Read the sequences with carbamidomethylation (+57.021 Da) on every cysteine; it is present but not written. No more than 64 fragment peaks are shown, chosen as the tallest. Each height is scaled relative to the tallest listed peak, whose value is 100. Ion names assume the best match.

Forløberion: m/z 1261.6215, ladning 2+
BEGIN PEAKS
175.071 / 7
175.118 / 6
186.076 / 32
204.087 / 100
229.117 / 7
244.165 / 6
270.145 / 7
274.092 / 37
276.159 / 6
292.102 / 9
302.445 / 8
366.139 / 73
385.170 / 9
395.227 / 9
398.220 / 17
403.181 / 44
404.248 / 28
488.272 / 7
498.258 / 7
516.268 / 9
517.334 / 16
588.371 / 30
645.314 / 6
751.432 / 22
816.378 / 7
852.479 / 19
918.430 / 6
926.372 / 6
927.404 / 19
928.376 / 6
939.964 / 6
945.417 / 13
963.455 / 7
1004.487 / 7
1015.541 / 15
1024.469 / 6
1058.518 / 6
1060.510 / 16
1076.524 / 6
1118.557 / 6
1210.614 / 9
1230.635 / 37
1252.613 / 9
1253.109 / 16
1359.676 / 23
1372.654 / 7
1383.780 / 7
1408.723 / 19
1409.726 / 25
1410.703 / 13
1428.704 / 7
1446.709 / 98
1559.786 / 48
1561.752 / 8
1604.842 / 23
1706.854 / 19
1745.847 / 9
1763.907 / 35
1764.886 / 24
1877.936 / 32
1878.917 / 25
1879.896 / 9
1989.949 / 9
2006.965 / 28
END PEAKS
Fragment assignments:
ion	m/z
y2 +EK	276.159
y3 +K	404.248
y4 +L	517.334
y5 +A	588.371
y6 +Y	751.432
y7 +T	852.479
y8 +Y	1015.541
y10 +SQ	1230.635
y11 +E	1359.676
y12 +S	1446.709
y13 +I	1559.786
y14 +F	1706.854
y15 +G	1763.907
y16 +N	1877.936
y17 +E	2006.965
y18^2 +I	1060.510
b2 +SS	175.071
b4 +ID	403.181
b5 +I	516.268
b6 +E	645.314
b8 +NG	816.378
b9 +F	963.455
b10 +I	1076.524
y12-H2O	1428.704
y15-H2O	1745.847
y17-NH3	1989.949
b3-H2O	270.145
b4-H2O	385.170
b5-H2O	498.258
b9-H2O	945.417
b10-H2O	1058.518
a5	488.272
parent-H2O^2	1252.613
parent-NH3^2	1253.109
ID internal	229.117
Rank 1: SSIDIENGFISESQYTYALKEK (prob. 0.99)
Modified residues: none | Backbone bonds with an ion: 17 of 21 | Source protein: Complement factor H (CFH, P08603) | Species: Homo sapiens | Neutral mass: 2521.228 Da

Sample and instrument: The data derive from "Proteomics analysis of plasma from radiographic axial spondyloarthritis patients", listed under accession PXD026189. The sample was obtained from Homo sapiens. Sample conditions: material: depleted plasma; treatment: adalimumab; clinical group: axial spondyloarthritis, non-responder. Protein cleavage by trypsin. Data were collected on Q Exactive HF.